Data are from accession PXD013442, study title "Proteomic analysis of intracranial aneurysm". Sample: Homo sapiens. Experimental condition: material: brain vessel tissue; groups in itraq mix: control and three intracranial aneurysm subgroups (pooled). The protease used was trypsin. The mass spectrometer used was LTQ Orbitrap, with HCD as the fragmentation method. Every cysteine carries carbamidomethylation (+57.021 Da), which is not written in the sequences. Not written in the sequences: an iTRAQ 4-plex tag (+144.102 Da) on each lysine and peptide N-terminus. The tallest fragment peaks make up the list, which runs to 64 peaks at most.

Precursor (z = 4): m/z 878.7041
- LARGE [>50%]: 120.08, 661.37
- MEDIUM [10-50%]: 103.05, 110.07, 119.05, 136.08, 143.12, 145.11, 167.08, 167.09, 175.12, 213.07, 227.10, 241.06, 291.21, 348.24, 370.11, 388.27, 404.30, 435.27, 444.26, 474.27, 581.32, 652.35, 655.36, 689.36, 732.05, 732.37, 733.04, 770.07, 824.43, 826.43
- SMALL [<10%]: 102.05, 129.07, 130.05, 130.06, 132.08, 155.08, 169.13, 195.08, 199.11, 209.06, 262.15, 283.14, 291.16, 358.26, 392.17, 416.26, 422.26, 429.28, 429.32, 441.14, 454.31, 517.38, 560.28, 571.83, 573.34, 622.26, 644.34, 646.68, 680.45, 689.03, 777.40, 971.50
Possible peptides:
#1 EGIHAQQKEPM[Oxidation]IGVNQELAYFYPELFR, 90%
Modifications: oxidation on M11
Formula: C155[13C]6H243N39[15N]2O45S
Monoisotopic mass: 3510.7849 Da
Precursor mass error: +0.7 ppm
Matched intensity: 45%
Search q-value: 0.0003
Protein match: Alpha-S1-casein (CSN1S1, P02662)
Protein positions: 140-166
Fragment ions: 175.12 = y1+; 435.27 = y3+; 661.37 = y5+; 824.43 = y6+; 971.50 = y7+; 444.26 = b3+; 581.32 = b4+; 291.16 = b4++; 652.35 = b5+; 655.36 = b9++; 777.40 = b11++; 689.03 = b16+++; 732.05 = b17+++; 644.34 = y5-NH3+; 416.26 = a3+; 102.05 = Imm-E; 110.07 = Imm-H; 120.08 = Imm-F; 136.08 = Imm-Y; 145.11 = whole tag; 689.36 = b16+++ isotope; 732.37 = b17+++ isotope